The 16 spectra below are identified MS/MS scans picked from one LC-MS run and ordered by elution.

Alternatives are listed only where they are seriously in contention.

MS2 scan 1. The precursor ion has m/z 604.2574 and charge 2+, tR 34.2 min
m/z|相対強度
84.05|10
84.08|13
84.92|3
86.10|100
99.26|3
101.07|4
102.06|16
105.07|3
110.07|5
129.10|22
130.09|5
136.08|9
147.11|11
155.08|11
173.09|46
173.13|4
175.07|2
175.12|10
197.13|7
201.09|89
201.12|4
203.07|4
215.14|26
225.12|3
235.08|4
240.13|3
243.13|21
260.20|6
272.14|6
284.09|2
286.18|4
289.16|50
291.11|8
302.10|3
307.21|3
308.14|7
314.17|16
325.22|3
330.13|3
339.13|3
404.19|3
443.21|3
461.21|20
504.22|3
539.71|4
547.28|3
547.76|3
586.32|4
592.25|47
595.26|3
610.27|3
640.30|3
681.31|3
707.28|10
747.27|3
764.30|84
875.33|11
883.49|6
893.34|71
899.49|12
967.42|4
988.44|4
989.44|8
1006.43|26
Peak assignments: y1 175.12; y2 289.16; y4 461.21; y5 592.25; y6 707.28; y7 764.30; y8 893.34; y9 1006.43; b2 201.09; b3 314.17; b4 443.21; y2-NH3 272.14; y7-NH3 747.27; y8-H2O 875.33; a2 173.09; a3 286.18; int(EI-CO) 215.14; int(EI-H2O) 225.12; int(EI) 243.13; int(EGD-H2O) 284.09; int(EGD) 302.10; immonium E-H2O 84.05; immonium L/I 86.10; immonium E 102.06
Interpretation: AEIEGDMGDNR isolated at M+1
How sure: firm
Mods: none; Calculated monoisotopic mass: 1205.4983 Da; Protein: Protein RecA (recA, D8DYF7)

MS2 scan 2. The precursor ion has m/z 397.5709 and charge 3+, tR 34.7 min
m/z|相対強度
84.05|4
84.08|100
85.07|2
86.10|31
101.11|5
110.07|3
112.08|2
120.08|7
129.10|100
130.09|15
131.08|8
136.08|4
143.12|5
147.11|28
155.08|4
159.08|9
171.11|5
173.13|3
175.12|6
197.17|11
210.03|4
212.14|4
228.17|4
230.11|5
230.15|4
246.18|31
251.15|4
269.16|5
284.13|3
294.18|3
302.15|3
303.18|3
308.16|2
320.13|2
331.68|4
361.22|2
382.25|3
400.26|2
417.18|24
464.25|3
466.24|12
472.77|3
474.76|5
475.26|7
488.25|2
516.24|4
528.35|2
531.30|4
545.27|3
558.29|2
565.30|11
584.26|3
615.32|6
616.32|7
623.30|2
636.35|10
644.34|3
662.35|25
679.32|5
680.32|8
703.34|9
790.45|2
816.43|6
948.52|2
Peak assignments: y1 147.11; y2 246.18; y5 565.30; y6 662.35; y6^2 331.68; y7 790.45; y9 948.52; y9^2 474.76; y10^2 531.30; b4 400.26; b5 528.35; b9^2 472.77; y1-H2O 129.10; y1-NH3 130.09; y2-H2O 228.17; y6-H2O 644.34; b4-H2O 382.25; b9-NH3^2 464.25; a1 101.11; int(PGF) 302.15; int(GFD) 320.13; int(PGFD) 417.18; int(PGFDV) 516.24; immonium K-NH3 84.08; immonium L/I 86.10; immonium F 120.08; y9^2 iso1 475.26
Interpretation: KIGTKPGFDVK isolated at M+1
How sure: firm
Mods: none; Calculated monoisotopic mass: 1188.6867 Da; Protein: Putative alkaline phosphatase (PBR_0795, D8E0H0)

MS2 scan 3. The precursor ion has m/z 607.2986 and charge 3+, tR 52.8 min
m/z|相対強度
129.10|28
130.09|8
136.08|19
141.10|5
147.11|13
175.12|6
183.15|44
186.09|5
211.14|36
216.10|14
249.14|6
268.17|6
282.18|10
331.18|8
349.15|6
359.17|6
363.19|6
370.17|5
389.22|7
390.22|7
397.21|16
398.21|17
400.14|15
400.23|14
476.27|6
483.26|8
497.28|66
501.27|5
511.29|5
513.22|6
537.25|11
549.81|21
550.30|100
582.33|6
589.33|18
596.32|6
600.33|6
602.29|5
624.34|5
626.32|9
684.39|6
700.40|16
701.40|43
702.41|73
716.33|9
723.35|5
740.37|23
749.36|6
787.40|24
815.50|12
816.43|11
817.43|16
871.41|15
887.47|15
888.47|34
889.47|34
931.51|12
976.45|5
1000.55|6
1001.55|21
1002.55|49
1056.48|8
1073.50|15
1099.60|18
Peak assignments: y1 175.12; y4 400.23; y5 497.28; y5^2 249.14; y6 626.32; y7 740.37; y8 871.41; y10 1056.48; b2 216.10; b5 501.27; b6 600.33; y7-NH3 723.35; b4-H2O 370.17; b5-H2O 483.26; b6-H2O 582.33; int(YGQ) 349.15; immonium Y 136.08
Interpretation: SQATLVYGQMNEPPGAR isolated at M+1
How sure: firm
Mods: none; Calculated monoisotopic mass: 1817.8730 Da; Protein: ATP synthase subunit beta (atpD, D8DW44)

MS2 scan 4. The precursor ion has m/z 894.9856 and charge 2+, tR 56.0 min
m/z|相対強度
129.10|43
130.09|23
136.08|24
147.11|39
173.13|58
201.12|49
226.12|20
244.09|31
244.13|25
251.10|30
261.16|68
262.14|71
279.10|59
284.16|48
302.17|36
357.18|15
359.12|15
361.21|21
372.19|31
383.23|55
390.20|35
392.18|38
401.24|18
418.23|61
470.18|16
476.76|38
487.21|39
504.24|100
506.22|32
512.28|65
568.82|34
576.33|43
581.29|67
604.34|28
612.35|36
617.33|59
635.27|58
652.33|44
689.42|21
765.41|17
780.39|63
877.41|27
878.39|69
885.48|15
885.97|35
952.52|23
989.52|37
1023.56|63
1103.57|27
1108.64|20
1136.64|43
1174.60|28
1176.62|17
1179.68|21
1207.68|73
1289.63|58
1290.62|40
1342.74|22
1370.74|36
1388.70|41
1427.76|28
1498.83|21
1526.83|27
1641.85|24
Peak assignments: y1 147.11; y2 262.14; y3 361.21; y4 418.23; y5 581.29; y6 652.33; y7 765.41; y12 1176.62; b5 612.35; b9 952.52; b9^2 476.76; b10 1023.56; b10^2 512.28; b11 1136.64; b11^2 568.82; b12 1207.68; b12^2 604.34; b13 1370.74; b14 1427.76; b15 1526.83; b16 1641.85; y1-H2O 129.10; y1-NH3 130.09; y2-H2O 244.13; a11 1108.64; a12 1179.68; a13 1342.74; a15 1498.83; precursor-H2O^2 885.48; precursor-NH3^2 885.97; immonium Y 136.08
Interpretation: RIVNEPTAAALAYGVDK isolated at M+1
How sure: firm
Mods: none; Calculated monoisotopic mass: 1786.9577 Da; Protein: Chaperone protein DnaK (dnaK, D8DYF6)

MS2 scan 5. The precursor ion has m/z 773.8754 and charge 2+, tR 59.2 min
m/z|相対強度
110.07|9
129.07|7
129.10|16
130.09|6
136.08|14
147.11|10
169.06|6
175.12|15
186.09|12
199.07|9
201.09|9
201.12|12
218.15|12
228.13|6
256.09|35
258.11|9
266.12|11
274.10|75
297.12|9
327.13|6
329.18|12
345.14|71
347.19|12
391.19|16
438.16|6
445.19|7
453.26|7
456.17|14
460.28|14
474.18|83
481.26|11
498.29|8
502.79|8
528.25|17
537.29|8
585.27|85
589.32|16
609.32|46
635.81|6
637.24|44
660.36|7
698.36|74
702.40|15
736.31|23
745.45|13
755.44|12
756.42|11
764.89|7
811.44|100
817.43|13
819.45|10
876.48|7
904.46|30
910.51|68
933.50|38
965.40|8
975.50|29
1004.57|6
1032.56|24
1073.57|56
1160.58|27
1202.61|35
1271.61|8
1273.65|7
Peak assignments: y1 175.12; y3 391.19; y4 528.25; y5 585.27; y6 698.36; y7 811.44; y8 910.51; y9 1073.57; y9^2 537.29; y10 1202.61; y11 1273.65; b3 274.10; b4 345.14; b5 474.18; b6 637.24; b7 736.31; b2-H2O 199.07; b3-H2O 256.09; b4-H2O 327.13; b5-H2O 456.17; int(GA) 129.07; int(AE) 201.09; int(GAE) 258.11; immonium H 110.07; immonium Y 136.08
Interpretation: [Formyl]-STGAEYVILGHSER
How sure: good
Mods: formylation on the N-terminus; Calculated monoisotopic mass: 1545.7423 Da; Protein: Triosephosphate isomerase (tpiA_2, D8DVS6)

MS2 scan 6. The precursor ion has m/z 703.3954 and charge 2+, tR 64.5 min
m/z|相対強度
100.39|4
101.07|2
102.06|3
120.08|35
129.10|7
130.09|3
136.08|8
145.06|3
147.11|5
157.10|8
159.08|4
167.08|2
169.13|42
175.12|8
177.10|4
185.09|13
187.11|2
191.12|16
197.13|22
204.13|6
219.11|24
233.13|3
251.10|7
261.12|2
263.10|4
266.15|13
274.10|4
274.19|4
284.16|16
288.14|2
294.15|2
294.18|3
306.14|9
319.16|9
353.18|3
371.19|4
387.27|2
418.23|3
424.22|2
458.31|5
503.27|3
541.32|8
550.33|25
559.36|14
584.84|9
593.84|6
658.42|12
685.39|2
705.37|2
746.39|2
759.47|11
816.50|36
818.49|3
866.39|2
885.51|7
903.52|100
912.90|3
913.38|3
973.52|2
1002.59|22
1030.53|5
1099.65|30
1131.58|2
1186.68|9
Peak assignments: y1 175.12; y2 274.19; y3 387.27; y4 458.31; y5 559.36; y6 658.42; y7 759.47; y8 816.50; y9 903.52; y10 1002.59; y11 1099.65; y11^2 550.33; y12 1186.68; y12^2 593.84; b2 219.11; b3 306.14; y9-H2O 885.51; y11-H2O^2 541.32; y12-H2O^2 584.84; b3-H2O 288.14; a2 191.12; int(SG) 145.06; int(SP-CO) 157.10; int(AS) 159.08; int(SP-H2O) 167.08; int(PV-CO) 169.13; int(SP) 185.09; int(VS) 187.11; int(PV) 197.13; int(SPV-H2O) 266.15; int(SPV) 284.16; int(SPVS) 371.19; immonium F 120.08
Interpretation: FASPVSGTVTAIVR isolated at M+1
How sure: firm
Mods: none; Calculated monoisotopic mass: 1403.7773 Da; Protein: Na(+)-translocating NADH-quinone reductase subunit A (nqrA, D8DWC1)

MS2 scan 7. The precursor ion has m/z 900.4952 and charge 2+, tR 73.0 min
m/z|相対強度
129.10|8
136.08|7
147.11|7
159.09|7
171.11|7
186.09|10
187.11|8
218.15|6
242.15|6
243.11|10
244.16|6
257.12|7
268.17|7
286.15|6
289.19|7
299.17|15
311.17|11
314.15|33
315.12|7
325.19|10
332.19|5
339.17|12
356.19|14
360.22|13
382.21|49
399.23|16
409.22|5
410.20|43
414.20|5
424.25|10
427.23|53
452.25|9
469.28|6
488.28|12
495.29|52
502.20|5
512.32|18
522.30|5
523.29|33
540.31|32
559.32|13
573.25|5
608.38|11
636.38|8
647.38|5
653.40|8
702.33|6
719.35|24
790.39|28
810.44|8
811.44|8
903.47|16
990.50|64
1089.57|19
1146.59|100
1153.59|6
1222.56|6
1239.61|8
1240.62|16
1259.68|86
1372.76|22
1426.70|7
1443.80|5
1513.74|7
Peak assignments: y1 147.11; y2 218.15; y3 289.19; y4 360.22; y5 488.28; y6 559.32; y7 719.35; y8 790.39; y9 903.47; y10 990.50; y11 1089.57; y12 1146.59; y13 1259.68; y14 1372.76; y15 1443.80; b2 171.11; b3 242.15; b4 356.19; b5 427.23; b6 540.31; b7 653.40; y1-H2O 129.10; y7-NH3 702.33; b4-NH3 339.17; b5-H2O 409.22; b5-NH3 410.20; b6-H2O 522.30; b6-NH3 523.29; b7-NH3 636.38; a5 399.23; a6 512.32; int(AN) 186.09; int(VS) 187.11; int(GAN) 243.11; int(ANA) 257.12; int(NAI) 299.17; int(GANA) 314.15
Interpretation: LGANAILGVSLAC[Carbamidomethyl]AQAAAK isolated at M+1
How sure: firm
Mods: carbamidomethylation on C13; Calculated monoisotopic mass: 1797.9771 Da; Protein: Enolase (eno, D8E0G3)

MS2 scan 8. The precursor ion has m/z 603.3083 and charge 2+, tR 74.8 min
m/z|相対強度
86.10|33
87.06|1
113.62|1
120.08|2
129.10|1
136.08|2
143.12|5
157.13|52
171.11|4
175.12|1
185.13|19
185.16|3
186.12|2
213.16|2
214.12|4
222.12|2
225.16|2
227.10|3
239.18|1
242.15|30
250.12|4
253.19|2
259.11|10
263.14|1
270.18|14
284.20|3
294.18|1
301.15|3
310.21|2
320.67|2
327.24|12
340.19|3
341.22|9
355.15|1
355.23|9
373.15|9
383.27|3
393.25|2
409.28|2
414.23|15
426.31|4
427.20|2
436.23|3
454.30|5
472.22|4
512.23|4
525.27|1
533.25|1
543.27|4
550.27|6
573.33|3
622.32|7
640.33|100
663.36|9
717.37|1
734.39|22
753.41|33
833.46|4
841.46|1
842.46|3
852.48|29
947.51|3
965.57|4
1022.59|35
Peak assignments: y1 175.12; y4 436.23; y5 550.27; y6 663.36; y7 734.39; y8 833.46; y9 947.51; b2 259.11; b3 373.15; b4 472.22; y5-NH3 533.25; y7-NH3 717.37; immonium L/I 86.10; immonium N 87.06; immonium F 120.08
Interpretation: [Formyl]-MVNVAINGFGR
How sure: good
Mods: formylation on the N-terminus; Calculated monoisotopic mass: 1204.6023 Da; Protein: Glyceraldehyde-3-phosphate dehydrogenase (gap, D8DZJ1)

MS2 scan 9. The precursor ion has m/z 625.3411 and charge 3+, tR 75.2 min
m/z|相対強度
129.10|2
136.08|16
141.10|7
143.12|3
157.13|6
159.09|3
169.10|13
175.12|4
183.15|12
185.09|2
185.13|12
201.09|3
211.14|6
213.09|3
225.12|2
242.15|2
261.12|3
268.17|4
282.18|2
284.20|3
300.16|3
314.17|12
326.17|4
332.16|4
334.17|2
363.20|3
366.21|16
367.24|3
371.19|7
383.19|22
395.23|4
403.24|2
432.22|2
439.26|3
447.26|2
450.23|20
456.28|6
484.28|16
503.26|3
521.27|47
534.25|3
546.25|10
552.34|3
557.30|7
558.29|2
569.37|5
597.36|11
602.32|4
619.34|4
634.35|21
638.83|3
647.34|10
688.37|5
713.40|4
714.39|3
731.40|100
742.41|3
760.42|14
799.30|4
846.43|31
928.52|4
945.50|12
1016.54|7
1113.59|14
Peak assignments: y1 175.12; y3 363.20; y4 450.23; y5 521.27; y6 634.35; y7 731.40; y7^2 366.21; y8 846.43; y9 945.50; y10 1016.54; y11 1113.59; y11^2 557.30; y12^2 638.83; b2 185.13; b3 314.17; b5 484.28; b6 597.36; b7 760.42; b9 928.52; y4-H2O 432.22; y5-H2O 503.26; y7-H2O 713.40; b7-H2O 742.41; a2 157.13; a5 456.28; a6 569.37; int(PA-CO) 141.10; int(PA) 169.10; int(PL-CO) 183.15; int(DP-CO) 185.09; int(AE) 201.09; int(PL) 211.14; int(DP) 213.09; int(YP) 261.12; int(PAV) 268.17; int(PLA) 282.18; int(LGI) 284.20; int(ELG) 300.16; int(DPL) 326.17; int(YPA) 332.16; int(GIY) 334.17; int(AELG) 371.19; int(PAVD) 383.19; int(LGIY) 447.26; immonium Y 136.08
Interpretation: IAELGIYPAVDPLASTSR isolated at M+1
How sure: firm
Mods: none; Calculated monoisotopic mass: 1871.9993 Da; Protein: ATP synthase subunit beta (atpD, D8DW44)

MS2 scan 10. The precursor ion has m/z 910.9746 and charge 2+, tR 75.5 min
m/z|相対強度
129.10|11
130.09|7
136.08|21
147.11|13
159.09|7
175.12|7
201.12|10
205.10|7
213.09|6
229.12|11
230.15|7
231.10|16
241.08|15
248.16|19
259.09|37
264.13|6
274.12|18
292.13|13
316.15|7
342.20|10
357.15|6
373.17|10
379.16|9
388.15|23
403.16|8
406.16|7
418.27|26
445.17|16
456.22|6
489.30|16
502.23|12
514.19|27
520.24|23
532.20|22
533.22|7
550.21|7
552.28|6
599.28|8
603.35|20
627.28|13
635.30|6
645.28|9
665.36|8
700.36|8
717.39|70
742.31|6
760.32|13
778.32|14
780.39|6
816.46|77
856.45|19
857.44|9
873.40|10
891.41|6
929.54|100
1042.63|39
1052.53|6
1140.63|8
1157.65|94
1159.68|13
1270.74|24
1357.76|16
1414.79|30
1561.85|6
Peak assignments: y1 147.11; y2 248.16; y4 418.27; y5 489.30; y6 603.35; y7 717.39; y8 816.46; y9 929.54; y10 1042.63; y11 1157.65; y12 1270.74; y13 1357.76; y14 1414.79; y15 1561.85; b2 259.09; b3 406.16; b5 550.21; b8 891.41; y1-H2O 129.10; y1-NH3 130.09; y2-H2O 230.15; y7-NH3 700.36; y11-NH3 1140.63; b2-H2O 241.08; b3-H2O 388.15; b4-H2O 445.17; b5-H2O 532.20; b6-H2O 645.28; b7-H2O 760.32; b8-H2O 873.40; a2 231.10; int(SI) 201.12; int(FG) 205.10; int(ID) 229.12; int(FGS-H2O) 274.12; int(FGS) 292.13; int(SID) 316.15; int(IDI) 342.20; int(NNAG) 357.15; int(GSID) 373.17
Interpretation: EEFGSIDILVNNAGITK isolated at M+1
How sure: firm
Mods: none; Calculated monoisotopic mass: 1818.9363 Da; Protein: 3-oxoacyl-[acyl-carrier-protein] reductase (fabG, D8DT78)

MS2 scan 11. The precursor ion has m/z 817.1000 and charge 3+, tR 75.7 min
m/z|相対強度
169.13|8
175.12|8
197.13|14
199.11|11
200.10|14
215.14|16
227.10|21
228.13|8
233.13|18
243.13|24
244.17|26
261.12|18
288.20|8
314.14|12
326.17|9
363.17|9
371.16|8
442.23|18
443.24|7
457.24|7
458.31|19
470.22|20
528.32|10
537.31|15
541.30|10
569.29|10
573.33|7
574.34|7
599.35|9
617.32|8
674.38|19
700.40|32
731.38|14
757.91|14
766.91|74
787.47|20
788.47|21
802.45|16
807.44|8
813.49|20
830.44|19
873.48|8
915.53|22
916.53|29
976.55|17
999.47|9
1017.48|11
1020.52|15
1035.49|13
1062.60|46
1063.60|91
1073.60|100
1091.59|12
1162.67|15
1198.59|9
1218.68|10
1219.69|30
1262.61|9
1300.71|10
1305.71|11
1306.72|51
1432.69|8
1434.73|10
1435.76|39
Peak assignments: y2 244.17; y6 528.32; y7 599.35; y8 700.40; y9 813.49; y10 976.55; y11 1073.60; y11^2 537.31; y13 1300.71; b2 243.13; b6 617.32; b10 1035.49; b12 1262.61; b10-H2O 1017.48; a2 215.14; int(AAG) 200.10
Interpretation: IELSSSTSTEINLPYITAAGGVPK isolated at M+1
How sure: firm
Mods: none; Calculated monoisotopic mass: 2447.2795 Da; Protein: Chaperone protein DnaK (dnaK, D8DYF6)

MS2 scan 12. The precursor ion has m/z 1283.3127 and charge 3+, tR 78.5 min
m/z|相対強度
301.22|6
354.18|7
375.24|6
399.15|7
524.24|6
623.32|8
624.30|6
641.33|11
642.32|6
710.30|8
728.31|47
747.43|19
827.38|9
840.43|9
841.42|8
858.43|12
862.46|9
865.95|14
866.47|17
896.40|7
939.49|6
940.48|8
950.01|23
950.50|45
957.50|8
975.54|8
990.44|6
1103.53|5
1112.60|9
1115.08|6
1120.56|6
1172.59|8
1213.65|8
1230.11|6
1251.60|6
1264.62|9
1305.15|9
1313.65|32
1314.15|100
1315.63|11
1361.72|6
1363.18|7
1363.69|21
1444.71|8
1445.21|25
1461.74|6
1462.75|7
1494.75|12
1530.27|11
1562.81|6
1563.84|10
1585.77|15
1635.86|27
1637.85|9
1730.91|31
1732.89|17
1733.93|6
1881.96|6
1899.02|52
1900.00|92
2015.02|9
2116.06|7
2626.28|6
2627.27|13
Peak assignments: y3 375.24; y7 747.43; y8 862.46; y9 975.54; y10 1112.60; y11 1213.65; y13 1461.74; y14 1562.81; y16 1730.91; y16^2 865.95; y18 1899.02; y18^2 950.01; y25 2626.28; y25^2 1313.65; y26^2 1363.18; y27^2 1444.71; b9 858.43; b10 957.50; b11 1120.56; y18-NH3 1881.96; y25-NH3^2 1305.15; b4-H2O 354.18; b7-H2O 641.33; b7-NH3 642.32; b9-H2O 840.43; b9-NH3 841.42; b10-H2O 939.49; b10-NH3 940.48; b11-NH3 1103.53; int(PADD) 399.15; y18^2 iso1 950.50; y25^2 iso1 1314.15; y26^2 iso1 1363.69; y27^2 iso1 1445.21; y13 iso1 1462.75; y25 iso1 2627.27
Interpretation: NGSITSVQAVYVPADDLTDPAPATTFTHLDATTVLSR isolated at M+3
How sure: good
Mods: none; Calculated monoisotopic mass: 3843.9167 Da; Protein: ATP synthase subunit beta (atpD, D8DW44)

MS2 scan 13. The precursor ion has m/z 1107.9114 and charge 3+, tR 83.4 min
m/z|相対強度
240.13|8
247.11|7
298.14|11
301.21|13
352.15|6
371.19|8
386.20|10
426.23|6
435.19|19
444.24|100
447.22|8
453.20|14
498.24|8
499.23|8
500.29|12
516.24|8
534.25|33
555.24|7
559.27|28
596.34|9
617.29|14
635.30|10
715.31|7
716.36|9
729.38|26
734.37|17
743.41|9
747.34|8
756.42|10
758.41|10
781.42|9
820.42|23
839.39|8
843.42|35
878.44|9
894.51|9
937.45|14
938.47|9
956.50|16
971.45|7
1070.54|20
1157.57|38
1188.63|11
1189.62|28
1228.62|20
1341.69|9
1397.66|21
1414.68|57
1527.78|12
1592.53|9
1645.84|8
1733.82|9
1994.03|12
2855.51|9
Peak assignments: y4 444.24; y5 559.27; y7 729.38; y8 843.42; y9 956.50; y10 1070.54; y11 1157.57; y12 1228.62; y14 1414.68; y15 1527.78; b3 352.15; b4 453.20; b9 937.45; y4-H2O 426.23; y14-NH3 1397.66; b4-H2O 435.19; b5-H2O 534.25; b6-H2O 635.30; b7-H2O 734.37; int(PAA) 240.13; int(PEA) 298.14; int(IGEA) 371.19; int(TVNA) 386.20; int(PAALF) 500.29
Interpretation: STYTVTVNAIDKPAALFIGEASNLNGLDPEAK isolated at M+2
How sure: good
Mods: none; Calculated monoisotopic mass: 3318.6984 Da; Protein: DUF4960 domain-containing protein (PBR_2402, D8DUK9)

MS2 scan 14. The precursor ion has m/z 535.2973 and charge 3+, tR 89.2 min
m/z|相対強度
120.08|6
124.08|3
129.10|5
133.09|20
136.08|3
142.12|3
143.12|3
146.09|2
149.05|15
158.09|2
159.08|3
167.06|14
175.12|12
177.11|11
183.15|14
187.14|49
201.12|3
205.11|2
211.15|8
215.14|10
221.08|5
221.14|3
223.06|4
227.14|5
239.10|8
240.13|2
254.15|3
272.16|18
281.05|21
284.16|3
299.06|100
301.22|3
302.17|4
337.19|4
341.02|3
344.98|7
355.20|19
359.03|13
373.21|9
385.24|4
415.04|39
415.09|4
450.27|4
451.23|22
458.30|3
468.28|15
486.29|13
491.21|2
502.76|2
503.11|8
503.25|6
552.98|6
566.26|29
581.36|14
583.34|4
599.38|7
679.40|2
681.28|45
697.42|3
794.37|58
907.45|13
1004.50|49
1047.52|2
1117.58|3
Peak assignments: y1 175.12; y3 451.23; y4 566.26; y5 681.28; y6 794.37; y7 907.45; y8 1004.50; y8^2 502.76; y9 1117.58; b2 215.14; b3 302.17; b4 373.21; b5 486.29; b6 599.38; y1-NH3 158.09; b3-H2O 284.16; b4-H2O 355.20; b5-H2O 468.28; b6-H2O 581.36; a2 187.14; a5 458.30; int(SA) 159.08; int(LP-CO) 183.15; int(IS) 201.12; int(LP) 211.15; int(ISA-H2O) 254.15; int(ISA) 272.16; int(ISAI) 385.24; immonium F 120.08; y8^2 iso1 503.25
Interpretation: TISAILPILDDFER isolated at M+1
How sure: firm
Mods: none; Calculated monoisotopic mass: 1601.8665 Da; Protein: Protein GrpE (grpE, D8DYR4)

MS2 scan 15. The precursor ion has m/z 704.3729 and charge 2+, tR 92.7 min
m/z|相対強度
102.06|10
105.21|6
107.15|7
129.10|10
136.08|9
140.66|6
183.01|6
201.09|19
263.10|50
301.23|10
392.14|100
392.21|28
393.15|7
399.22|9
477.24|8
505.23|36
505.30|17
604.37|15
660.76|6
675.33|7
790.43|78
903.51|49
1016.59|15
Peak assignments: y4 392.21; y5 505.30; y6 604.37; y8 790.43; y9 903.51; y10 1016.59; b2 263.10; b3 392.14; b4 505.23; b6 675.33; y1-H2O 129.10; int(AE) 201.09; int(LGEV) 399.22; immonium E 102.06; immonium Y 136.08
Interpretation: [Formyl]-YAELLGEVLGSTK
How sure: good
Mods: formylation on the N-terminus; Calculated monoisotopic mass: 1406.7293 Da; Protein: Rubredoxin/rubrerythrin (PBR_1296, D8DTP5)

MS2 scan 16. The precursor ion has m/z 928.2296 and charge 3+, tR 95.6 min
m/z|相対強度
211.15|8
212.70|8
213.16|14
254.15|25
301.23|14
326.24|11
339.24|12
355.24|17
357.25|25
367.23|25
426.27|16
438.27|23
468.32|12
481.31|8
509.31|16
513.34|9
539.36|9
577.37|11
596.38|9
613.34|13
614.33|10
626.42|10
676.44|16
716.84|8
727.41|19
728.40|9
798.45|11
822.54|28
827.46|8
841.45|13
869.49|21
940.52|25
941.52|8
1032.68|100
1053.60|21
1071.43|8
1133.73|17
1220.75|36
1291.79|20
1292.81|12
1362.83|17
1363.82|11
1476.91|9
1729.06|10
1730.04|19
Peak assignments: y3 357.25; y5 513.34; y6 626.42; y8 822.54; y10 1032.68; y11 1133.73; y12 1220.75; y13 1291.79; y14 1362.83; y18 1729.06; b2 213.16; b3 326.24; b5 468.32; b6 539.36; b7 596.38; b8 727.41; b9 798.45; b10 869.49; b11 940.52; b12 1053.60; y3-H2O 339.24; int(LP) 211.15; int(PGV) 254.15; int(VIAA) 355.24; int(LPGV) 367.23; int(PGVIA) 438.27; int(PGVIAA) 509.31; int(PLPVIG) 577.37
Interpretation: VIIAAAGMAAALPGVIAASTPLPVIGVPIK isolated at M+1
How sure: firm
Mods: none; Calculated monoisotopic mass: 2780.6602 Da; Protein: N5-carboxyaminoimidazole ribonucleotide mutase (purE, D8DXG5)

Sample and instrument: The sample comes from Segatella baroniae B14. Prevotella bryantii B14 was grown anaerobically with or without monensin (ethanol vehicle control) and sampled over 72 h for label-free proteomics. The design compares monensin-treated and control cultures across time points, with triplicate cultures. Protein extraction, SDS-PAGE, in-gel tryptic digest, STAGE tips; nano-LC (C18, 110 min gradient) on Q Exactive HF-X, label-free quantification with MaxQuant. Sample conditions: strain: B14; material: cells; medium: M2-B. The enzyme used for digestion was trypsin. Fragmentation method: HCD.